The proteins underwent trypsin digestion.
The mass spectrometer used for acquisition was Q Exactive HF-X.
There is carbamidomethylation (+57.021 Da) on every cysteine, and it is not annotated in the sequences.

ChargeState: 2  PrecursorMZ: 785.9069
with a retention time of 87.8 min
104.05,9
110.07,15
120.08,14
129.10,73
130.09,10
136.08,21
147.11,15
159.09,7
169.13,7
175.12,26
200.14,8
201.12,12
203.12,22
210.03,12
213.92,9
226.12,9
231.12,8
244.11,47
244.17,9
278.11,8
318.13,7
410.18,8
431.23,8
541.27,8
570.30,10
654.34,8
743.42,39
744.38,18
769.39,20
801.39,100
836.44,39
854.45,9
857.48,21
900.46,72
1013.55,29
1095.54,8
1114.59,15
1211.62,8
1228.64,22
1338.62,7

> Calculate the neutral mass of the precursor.
With 1.00728 as the proton mass, (m/z − 1.00728) × 2 = 1569.799 Da.

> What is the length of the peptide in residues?
15 residues in total.

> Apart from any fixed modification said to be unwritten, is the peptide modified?
No, none.

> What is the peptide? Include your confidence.
1. GWVNTLVGGQQQGAR (0.99)

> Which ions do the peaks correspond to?
* 175.12 = y1
* 431.23 = y4
* 744.38 = y7
* 801.39 = y8
* 900.46 = y9
* 1013.55 = y10
* 1114.59 = y11
* 1228.64 = y12
* 244.11 = b2
* 1211.62 = y12-17
* 159.09 = immonium W

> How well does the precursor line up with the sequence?
The calculated m/z comes out at 785.9079, for an error of -1.2 ppm.

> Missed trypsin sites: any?
It has none.

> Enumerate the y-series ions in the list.
y1, y4, y7, y8, y9, y10, y11 and y12.

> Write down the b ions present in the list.
b2.